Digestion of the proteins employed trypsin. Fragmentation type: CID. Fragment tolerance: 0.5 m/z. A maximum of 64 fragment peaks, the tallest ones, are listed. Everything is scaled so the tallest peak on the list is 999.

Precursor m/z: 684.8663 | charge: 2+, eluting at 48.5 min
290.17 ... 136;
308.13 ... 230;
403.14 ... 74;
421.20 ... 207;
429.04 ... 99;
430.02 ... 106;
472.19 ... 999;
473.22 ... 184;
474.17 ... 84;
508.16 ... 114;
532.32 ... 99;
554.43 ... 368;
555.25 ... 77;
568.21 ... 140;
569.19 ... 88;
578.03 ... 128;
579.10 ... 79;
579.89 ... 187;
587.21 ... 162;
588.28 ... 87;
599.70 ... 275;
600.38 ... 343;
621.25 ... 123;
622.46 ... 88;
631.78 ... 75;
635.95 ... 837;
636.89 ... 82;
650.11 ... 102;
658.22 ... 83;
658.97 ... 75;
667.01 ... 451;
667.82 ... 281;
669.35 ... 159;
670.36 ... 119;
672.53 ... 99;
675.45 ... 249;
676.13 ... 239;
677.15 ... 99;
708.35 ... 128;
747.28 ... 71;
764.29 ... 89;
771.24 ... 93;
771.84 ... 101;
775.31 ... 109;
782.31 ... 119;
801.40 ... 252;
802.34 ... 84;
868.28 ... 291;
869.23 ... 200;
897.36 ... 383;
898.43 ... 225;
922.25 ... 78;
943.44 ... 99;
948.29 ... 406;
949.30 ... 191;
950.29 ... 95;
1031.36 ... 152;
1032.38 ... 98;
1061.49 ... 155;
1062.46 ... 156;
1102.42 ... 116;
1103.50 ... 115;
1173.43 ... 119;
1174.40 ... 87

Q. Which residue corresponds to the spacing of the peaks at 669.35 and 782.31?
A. A difference of 112.96 is observed; it matches leucine or isoleucine (L/I), residue mass 113.08.

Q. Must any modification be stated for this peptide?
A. No, none.

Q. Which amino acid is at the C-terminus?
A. Arginine, i.e. R.

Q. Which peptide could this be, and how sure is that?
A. AVHLFTLDPAER
Match confidence: 99%

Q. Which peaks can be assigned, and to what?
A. 290.17 is b3-H2O | 308.13 is b3 | 403.14 is b4-H2O | 421.20 is b4 | 472.19 is y4 | 473.22 is y4+i | 568.21 is b5 | 587.21 is y5 | 669.35 is b6 | 782.31 is b7 | 801.40 is y7 | 802.34 is y7+i | 897.36 is b8 | 898.43 is b8+i | 948.29 is y8 | 949.30 is y8+i | 1061.49 is y9